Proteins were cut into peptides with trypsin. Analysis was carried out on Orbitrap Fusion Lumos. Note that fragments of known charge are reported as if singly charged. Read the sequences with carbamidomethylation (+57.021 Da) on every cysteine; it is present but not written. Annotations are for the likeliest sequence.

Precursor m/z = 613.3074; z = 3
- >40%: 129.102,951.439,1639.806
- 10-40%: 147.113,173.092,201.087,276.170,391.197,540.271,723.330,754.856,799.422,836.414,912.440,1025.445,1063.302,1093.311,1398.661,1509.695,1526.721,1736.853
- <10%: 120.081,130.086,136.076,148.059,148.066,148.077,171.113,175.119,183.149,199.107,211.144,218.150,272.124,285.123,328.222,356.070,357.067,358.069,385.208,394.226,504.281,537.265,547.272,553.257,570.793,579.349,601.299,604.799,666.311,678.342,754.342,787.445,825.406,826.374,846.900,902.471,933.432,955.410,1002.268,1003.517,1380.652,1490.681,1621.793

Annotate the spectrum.
147.113	y1
218.150	y2
579.349	y5
787.445	y7
394.226	y7^2
902.471	y8
1003.517	y9
570.793	y10^2
1398.661	y12
1526.721	y13
1639.806	y14
547.272	y14^3
1736.853	y15
199.107	b2
754.342	b13^2
129.102	y1-H2O
130.086	y1-NH3
1380.652	y12-H2O
1509.695	y13-NH3
754.856	y13-H2O^2
1621.793	y14-H2O
171.113	a2
120.081	imm F

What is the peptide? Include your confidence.
1. TPIQEEHTDAHFTLAK [confident]